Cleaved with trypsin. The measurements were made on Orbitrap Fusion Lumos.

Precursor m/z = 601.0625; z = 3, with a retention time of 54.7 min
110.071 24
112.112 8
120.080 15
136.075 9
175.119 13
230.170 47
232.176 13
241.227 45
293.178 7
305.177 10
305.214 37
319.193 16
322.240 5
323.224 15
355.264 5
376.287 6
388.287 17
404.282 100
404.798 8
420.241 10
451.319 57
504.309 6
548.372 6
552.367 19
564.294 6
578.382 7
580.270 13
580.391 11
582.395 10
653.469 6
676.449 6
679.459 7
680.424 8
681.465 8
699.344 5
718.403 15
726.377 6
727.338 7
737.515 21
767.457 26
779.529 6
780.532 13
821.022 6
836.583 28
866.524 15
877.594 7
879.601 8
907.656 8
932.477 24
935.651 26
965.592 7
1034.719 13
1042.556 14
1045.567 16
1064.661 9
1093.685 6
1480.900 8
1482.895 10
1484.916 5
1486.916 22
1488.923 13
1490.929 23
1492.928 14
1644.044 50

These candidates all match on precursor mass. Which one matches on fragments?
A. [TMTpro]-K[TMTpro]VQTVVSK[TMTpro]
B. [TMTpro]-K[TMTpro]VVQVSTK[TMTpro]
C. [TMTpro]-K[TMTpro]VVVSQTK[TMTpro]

C.

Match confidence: 0.99
Marked peaks:
m/z 451.319: y1 +K[TMTpro]
m/z 552.367: y2 +T
m/z 680.424: y3 +Q
m/z 767.457: y4 +S
m/z 866.524: y5 +V
m/z 965.592: y6 +V
m/z 1064.661: y7 +V
m/z 737.515: b1 +[TMTpro]-K[TMTpro]
m/z 836.583: b2 +V
m/z 935.651: b3 +V
m/z 1034.719: b4 +V
m/z 907.656: a3
m/z 305.214: cleaved tag